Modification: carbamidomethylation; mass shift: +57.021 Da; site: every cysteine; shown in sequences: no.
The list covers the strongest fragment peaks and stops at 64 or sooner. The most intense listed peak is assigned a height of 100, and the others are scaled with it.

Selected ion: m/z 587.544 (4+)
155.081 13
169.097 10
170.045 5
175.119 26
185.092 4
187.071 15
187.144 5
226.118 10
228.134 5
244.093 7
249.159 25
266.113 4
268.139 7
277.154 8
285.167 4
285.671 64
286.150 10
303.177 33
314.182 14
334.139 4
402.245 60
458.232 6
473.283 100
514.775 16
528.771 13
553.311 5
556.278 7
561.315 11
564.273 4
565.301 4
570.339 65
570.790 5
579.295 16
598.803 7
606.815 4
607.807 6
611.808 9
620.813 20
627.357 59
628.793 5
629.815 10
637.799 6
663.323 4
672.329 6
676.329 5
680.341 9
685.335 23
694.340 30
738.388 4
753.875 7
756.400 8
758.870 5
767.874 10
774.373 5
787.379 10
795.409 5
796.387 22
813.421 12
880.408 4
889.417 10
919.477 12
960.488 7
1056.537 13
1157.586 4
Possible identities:
  IYQRPFGGHTTEFGEGPAVQR	0.99
Modifications: none; Molecular formula: C105H155N31O31; Backbone bonds with an ion: 15 of 20; Protein match: Succinate dehydrogenase flavoprotein subunit (sdhA, Q5LXE8); Residues: 117-137; Residues the ladder does not order: I1-Y2, Q3-R4, P5-G8
Assigned peaks: 155.081 = internal GP; 169.097 = internal PA; 175.119 = y1; 187.071 = internal GE; 226.118 = internal GPA; 228.134 = internal VQ; 244.093 = internal GEG; 249.159 = a2; 277.154 = b2; 285.167 = y2-H2O; 285.671 = y5^2; 286.150 = y2-NH3; 303.177 = y2; 314.182 = y6^2; 334.139 = internal EFG; 402.245 = y3; 473.283 = y4; 528.771 = b9^2; 553.311 = y5-NH3; 561.315 = b4; 570.339 = y5; 579.295 = b10^2; 620.813 = b11-H2O^2; 627.357 = y6; 629.815 = b11^2; 637.799 = y12-NH3^2; 685.335 = b12-H2O^2; 694.340 = b12^2; 738.388 = y7-H2O; 756.400 = y7; 758.870 = b13-H2O^2; 767.874 = b13^2; 787.379 = b14-H2O^2; 795.409 = y8-H2O; 796.387 = b14^2; 813.421 = y8; 880.408 = b16-H2O^2; 889.417 = b16^2; 919.477 = b8; 960.488 = y9; 1056.537 = b9; 1157.586 = b10

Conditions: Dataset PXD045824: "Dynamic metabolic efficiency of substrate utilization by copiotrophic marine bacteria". The study covers Alteromonas macleodii and Ruegeria pomeroyi DSS-3. Protease: trypsin. For these measurements the instrument was Orbitrap Fusion.